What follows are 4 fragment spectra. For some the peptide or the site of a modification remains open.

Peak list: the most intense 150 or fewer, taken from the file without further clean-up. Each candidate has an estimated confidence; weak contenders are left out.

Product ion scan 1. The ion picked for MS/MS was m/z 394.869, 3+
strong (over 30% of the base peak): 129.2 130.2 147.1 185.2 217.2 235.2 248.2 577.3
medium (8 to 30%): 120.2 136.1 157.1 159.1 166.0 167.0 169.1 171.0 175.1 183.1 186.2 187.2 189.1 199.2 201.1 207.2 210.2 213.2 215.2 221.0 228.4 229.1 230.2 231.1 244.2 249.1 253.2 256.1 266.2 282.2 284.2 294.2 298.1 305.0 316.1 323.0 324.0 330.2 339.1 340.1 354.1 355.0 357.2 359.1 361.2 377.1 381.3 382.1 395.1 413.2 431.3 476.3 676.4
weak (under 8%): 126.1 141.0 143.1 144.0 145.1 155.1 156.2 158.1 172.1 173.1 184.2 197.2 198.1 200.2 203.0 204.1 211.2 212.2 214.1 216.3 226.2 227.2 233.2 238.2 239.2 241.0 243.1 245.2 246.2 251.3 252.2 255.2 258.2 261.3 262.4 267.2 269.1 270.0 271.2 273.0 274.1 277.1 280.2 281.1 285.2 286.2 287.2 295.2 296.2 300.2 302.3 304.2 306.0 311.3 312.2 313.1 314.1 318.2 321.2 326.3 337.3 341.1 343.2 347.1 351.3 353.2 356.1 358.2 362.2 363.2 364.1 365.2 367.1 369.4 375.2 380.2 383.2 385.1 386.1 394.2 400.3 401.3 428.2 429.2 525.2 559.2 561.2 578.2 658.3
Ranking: not identified

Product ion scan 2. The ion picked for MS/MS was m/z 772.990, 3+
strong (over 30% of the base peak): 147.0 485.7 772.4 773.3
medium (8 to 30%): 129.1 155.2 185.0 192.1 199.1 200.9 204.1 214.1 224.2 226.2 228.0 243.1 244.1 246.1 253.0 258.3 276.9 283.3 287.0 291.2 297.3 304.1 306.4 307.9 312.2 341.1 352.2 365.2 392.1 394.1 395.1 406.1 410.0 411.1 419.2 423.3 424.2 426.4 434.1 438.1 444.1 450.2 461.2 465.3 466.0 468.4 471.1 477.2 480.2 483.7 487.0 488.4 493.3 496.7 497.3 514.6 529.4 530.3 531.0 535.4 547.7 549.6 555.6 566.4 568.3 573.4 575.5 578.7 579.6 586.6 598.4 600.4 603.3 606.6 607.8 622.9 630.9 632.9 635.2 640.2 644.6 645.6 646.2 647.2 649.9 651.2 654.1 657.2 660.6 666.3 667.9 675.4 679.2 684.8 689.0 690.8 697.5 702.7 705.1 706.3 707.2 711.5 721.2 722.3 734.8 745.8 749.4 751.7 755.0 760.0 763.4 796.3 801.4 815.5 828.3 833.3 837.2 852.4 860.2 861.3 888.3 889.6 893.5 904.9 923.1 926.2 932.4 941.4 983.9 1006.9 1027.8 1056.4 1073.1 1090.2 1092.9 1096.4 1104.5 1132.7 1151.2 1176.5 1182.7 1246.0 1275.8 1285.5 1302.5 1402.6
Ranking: unidentified

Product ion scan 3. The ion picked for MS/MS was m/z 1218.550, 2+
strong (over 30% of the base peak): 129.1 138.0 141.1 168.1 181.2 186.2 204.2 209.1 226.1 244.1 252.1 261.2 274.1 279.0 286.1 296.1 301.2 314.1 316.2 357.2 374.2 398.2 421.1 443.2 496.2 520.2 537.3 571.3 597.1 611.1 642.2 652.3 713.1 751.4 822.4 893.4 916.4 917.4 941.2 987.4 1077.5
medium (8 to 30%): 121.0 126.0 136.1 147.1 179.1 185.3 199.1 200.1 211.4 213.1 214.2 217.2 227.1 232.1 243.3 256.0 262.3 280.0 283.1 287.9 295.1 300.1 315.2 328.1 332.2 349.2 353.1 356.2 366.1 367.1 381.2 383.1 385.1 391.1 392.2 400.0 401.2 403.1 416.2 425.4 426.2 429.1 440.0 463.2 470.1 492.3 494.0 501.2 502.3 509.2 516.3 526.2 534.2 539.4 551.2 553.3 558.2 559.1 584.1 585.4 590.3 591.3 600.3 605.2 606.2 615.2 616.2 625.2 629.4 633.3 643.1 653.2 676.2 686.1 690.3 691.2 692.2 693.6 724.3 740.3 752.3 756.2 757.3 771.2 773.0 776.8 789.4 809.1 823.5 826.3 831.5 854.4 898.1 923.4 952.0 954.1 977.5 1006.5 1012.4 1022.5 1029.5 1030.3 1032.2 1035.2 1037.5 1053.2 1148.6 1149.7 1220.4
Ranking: none found

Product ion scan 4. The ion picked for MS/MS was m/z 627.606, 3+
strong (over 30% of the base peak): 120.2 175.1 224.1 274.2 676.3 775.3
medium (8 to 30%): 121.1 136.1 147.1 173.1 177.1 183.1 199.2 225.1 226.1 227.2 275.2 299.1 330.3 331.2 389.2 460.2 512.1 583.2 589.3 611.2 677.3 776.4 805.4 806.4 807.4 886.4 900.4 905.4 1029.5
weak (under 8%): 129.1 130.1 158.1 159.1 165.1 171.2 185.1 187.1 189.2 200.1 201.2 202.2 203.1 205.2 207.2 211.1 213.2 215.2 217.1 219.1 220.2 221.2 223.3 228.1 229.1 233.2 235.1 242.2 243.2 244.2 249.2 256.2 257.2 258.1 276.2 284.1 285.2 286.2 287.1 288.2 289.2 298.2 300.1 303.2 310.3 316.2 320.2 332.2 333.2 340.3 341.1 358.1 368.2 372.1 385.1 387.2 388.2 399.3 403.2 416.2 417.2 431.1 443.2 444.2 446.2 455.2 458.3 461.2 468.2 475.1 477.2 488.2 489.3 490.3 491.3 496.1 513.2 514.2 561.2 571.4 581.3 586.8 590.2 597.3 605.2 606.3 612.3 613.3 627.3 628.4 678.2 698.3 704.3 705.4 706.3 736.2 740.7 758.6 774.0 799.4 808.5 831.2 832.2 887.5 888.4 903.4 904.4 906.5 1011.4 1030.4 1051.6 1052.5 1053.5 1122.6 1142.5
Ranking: no reliable match

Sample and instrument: Sample species: Mus musculus. Source instrument: Orbitrap Fusion Lumos. Expect fragment mass errors of up to 0.5 m/z.